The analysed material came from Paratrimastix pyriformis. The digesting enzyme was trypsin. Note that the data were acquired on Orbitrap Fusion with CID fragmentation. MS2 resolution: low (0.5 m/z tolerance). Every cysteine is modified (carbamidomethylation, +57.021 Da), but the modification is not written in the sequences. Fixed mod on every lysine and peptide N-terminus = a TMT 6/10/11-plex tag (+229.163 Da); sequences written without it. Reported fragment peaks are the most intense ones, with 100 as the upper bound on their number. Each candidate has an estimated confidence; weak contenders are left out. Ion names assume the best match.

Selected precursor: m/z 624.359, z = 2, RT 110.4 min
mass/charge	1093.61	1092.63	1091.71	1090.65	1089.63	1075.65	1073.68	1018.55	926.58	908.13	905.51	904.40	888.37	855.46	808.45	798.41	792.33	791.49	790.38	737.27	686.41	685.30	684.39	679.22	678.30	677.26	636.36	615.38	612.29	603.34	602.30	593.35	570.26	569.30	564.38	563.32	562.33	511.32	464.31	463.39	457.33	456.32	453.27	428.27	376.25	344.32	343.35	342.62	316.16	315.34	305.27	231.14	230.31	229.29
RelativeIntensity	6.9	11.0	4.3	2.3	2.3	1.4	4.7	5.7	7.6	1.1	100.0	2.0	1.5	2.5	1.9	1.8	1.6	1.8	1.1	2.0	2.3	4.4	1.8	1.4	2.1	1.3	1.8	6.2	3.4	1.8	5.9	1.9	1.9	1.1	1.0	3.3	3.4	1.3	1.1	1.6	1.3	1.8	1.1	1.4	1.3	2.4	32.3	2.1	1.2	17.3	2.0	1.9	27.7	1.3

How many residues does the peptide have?
The peptide has 9 residues.

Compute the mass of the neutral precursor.
Using (m/z − 1.00728) × 2, the mass is 1246.703 Da.

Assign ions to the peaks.
y8	905.51
b1	343.35
a1	315.34
b7	926.58
precursor-H2O++	615.38
b8	1073.68
b4	612.29
b6	855.46
y6	737.27

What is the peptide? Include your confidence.
LPATWGAFR
How sure: secure

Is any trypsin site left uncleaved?
It has none.

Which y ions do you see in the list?
y6 and y8.